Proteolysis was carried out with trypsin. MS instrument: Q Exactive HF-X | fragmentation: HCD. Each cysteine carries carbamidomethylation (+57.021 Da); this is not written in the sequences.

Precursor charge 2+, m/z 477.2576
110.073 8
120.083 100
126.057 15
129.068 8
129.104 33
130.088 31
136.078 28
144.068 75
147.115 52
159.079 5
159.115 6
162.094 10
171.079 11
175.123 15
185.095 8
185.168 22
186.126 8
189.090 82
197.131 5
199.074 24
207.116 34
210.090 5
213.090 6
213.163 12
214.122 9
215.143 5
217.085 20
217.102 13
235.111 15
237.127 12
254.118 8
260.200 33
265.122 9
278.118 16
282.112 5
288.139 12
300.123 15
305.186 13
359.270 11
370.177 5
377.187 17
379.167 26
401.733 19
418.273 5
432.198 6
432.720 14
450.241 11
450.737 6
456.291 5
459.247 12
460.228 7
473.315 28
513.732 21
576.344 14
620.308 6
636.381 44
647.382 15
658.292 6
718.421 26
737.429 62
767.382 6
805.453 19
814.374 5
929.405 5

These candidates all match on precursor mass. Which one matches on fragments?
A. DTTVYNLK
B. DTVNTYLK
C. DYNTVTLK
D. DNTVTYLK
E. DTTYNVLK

E

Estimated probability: 0.99
Annotated peaks: y1-H2O = 129.104, y1-NH3 = 130.088, Y immonium = 136.078, y1 = 147.115, a2 = 189.090, b2-H2O = 199.074, b2 = 217.085, y2 = 260.200, b3-H2O = 300.123, y3 = 359.270, internal YNV = 377.187, internal TYN = 379.167, y4-NH3 = 456.291, y4 = 473.315, y5 = 636.381, y6 = 737.429